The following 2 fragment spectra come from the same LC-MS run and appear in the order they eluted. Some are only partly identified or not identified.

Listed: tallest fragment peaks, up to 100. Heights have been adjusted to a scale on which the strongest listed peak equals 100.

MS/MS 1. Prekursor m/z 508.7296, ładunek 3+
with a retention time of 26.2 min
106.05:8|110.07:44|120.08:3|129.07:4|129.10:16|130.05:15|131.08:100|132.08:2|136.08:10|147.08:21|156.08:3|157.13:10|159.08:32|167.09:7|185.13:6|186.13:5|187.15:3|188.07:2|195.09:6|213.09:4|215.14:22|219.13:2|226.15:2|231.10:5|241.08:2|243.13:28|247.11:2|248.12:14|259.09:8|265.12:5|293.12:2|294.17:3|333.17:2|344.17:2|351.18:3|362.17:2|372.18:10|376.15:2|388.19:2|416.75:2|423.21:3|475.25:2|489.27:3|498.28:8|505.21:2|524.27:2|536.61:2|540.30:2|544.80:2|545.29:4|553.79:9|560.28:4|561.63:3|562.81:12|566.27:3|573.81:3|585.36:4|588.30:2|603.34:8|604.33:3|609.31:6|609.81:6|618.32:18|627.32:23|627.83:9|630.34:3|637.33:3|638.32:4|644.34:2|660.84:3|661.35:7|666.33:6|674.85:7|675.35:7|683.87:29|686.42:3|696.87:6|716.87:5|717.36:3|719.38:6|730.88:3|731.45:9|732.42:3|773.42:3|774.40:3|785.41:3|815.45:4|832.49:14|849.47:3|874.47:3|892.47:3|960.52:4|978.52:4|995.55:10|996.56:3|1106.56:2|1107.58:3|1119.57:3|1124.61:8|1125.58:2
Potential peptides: none found
Observed mass: 1523.167 Da

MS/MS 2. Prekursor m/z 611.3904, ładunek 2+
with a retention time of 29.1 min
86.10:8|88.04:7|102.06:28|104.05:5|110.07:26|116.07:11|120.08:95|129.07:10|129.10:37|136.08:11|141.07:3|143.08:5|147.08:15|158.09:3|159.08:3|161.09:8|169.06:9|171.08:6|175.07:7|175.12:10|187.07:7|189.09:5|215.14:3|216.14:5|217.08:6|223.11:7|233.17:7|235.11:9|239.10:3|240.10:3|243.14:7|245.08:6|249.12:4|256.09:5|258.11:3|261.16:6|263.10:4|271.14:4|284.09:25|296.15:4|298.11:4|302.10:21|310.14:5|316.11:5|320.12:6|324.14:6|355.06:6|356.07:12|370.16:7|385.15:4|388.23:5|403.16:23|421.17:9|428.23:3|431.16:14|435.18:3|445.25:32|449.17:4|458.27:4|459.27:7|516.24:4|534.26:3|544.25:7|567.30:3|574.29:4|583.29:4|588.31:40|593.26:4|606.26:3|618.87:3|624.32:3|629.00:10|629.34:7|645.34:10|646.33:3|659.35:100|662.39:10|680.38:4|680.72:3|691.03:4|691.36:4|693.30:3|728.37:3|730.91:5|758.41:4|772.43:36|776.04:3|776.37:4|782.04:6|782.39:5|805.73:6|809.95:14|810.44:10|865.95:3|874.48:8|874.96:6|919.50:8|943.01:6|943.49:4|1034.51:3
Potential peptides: unassigned
Observed mass: 1220.766 Da

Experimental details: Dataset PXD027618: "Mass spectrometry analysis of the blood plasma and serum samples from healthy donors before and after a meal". Species sampled: Homo sapiens. Healthy donors gave serum before a meal and 3, 5, 7 and 9 h after a meal to follow how microbiota-derived (non-human) peptides in the bloodstream change over time after food intake. Serum peptidomes were searched against a combined human and human-microbiota protein database. These are peptides measured without any protease digest. Which instrument? Q Exactive HF.